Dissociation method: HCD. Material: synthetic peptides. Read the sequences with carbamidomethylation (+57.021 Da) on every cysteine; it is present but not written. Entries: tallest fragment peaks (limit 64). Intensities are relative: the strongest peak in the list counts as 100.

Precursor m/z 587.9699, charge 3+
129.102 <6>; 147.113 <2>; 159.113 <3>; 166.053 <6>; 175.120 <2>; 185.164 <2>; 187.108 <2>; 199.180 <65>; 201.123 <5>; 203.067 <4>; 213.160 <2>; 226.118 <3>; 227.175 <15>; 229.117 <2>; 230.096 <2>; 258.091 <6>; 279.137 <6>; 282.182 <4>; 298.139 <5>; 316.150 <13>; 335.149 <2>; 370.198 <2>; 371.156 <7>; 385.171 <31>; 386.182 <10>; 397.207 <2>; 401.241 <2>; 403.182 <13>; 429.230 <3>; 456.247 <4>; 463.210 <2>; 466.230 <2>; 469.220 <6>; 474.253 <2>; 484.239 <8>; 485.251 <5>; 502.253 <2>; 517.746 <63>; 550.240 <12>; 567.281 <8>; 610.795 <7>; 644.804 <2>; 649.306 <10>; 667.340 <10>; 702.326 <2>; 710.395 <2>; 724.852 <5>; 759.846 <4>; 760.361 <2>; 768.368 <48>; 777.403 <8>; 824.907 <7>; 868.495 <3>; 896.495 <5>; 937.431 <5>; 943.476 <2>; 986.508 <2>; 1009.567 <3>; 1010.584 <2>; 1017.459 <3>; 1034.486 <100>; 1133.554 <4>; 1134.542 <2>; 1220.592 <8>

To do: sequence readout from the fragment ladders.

Precursor at m/z 587.9699 and 3+, hence neutral mass 1760.888 Da.

y ladder, read from the C-terminal end, beginning with water plus a proton (19.018):
y1 175.120: +156.102 = R
y2 335.149: +160.029 = C(+57.02)
y3 463.210: +128.061 = Q
y4 550.240: +87.030 = S
y5 649.306: +99.066 = V
y6 777.403: +128.097 = K
y7 937.431: +160.028 = C(+57.02)
y8 1034.486: +97.055 = P
y9 1133.554: +99.068 = V
y10 1220.592: +87.038 = S
Gap between the last y ion and the whole peptide (MH+): 541.30 = a gap, left open

b fragments, read from the N-terminus, starting with one proton (1.007):
b2 227.175: +226.168 = perhaps L/I + L/I
b4 429.230: +202.055 = a gap, perhaps D + S

Joining the ladders at b 429.230 and y 1220.592: 113.08 = L/I

Reading, N- to C-terminus: {226.168}{202.055}LSVPCKVSQCR (unresolved stretches are given as masses). Leu and Ile weigh the same, so both are written L.

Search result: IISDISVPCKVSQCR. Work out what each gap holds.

226.168 = II (calculated 226.168)
202.055 = SD (calculated 202.059)
Calculated mass 1760.891 Da; observed 1760.888 Da.

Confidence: confident
Annotated peaks: 175.120 y1, 335.149 y2, 463.210 y3, 550.240 y4, 649.306 y5, 777.403 y6, 937.431 y7, 469.220 y7 2+, 1034.486 y8, 517.746 y8 2+, 1133.554 y9, 567.281 y9 2+, 1220.592 y10, 610.795 y10 2+, 667.340 y11 2+, 724.852 y12 2+, 768.368 y13 2+, 824.907 y14 2+, 227.175 b2, 429.230 b4, 316.150 y5-H2O 2+, 1017.459 y8-NH3, 199.180 a2, 401.241 a4, 159.113 SV-CO internal, 187.108 SV internal, 201.123 IS internal, 203.067 SD internal, 229.117 DI internal, 230.096 PC-CO internal, 258.091 PC internal, 386.182 PCK internal, 403.182 SDIS internal, 485.251 VPCK internal